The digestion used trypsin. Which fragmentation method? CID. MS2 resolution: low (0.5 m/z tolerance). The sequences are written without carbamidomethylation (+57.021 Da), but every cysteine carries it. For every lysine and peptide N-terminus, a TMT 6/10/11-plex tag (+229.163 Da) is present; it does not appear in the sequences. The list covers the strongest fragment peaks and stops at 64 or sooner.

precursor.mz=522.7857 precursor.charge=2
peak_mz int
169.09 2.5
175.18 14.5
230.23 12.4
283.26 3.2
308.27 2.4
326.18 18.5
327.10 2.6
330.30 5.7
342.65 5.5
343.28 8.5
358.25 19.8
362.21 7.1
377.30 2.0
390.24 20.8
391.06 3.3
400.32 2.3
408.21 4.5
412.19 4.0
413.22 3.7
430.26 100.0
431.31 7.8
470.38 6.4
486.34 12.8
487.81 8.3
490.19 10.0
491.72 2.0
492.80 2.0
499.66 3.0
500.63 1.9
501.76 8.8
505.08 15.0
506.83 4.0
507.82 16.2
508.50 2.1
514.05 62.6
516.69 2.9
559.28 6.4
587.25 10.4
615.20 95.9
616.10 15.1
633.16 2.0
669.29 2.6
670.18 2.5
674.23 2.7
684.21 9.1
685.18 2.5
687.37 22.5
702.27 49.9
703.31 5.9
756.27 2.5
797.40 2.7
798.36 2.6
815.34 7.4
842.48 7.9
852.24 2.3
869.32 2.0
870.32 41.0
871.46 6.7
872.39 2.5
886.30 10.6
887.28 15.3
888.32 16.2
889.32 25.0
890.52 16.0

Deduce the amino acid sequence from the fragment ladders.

Precursor record: m/z 522.7857 | charge 2+ | neutral mass 1043.557 Da.

Here is the y series, read from the C-terminus and starting from water plus a proton (19.018):
y1 175.18: +156.16 = R
y3 343.28: +168.10 = a gap (could be A + P, in either order)
y4 430.26: +86.98 = S
y5 559.28: +129.02 = E
y6 687.37: +128.09 = Q
From the last y ion to the intact peptide (MH+): 357.19 = Q with the terminal +229.16

b series (read from the N-terminus; start 1.007, a proton):
b1 358.25: +357.24 = Q with the terminal +229.16
b2 486.34: +128.09 = Q
b3 615.20: +128.86 = E
b4 702.27: +87.07 = S
b6 870.32: +168.05 = a gap (could be A + P, in either order)
From the final b ion to the full peptide (MH+, water subtracted): 156.23 = R

Result: QQES<168.05>R, incomplete where a mass is shown.

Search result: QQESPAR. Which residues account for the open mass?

Gap 168.05 -> PA (168.090)
Calculated mass 1043.556 Da; observed 1043.557 Da.

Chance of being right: 0.98
Matched peaks: 430.26 [y4+], 615.20 [b3+], 514.05 [precursor-H2O++], 702.27 [b4+], 870.32 [b6+], 687.37 [y6+], 358.25 [b1+], 326.18 [y3-NH3+], 616.10 [b3+ isotope], 175.18 [y1+], 486.34 [b2+], 587.25 [a3+], 343.28 [y3+], 842.48 [a6+], 431.31 [y4+ isotope], 871.46 [b6+ isotope], 559.28 [y5+], 703.31 [b4+ isotope], 330.30 [a1+], 412.19 [y4-H2O+], 669.29 [y6-H2O+]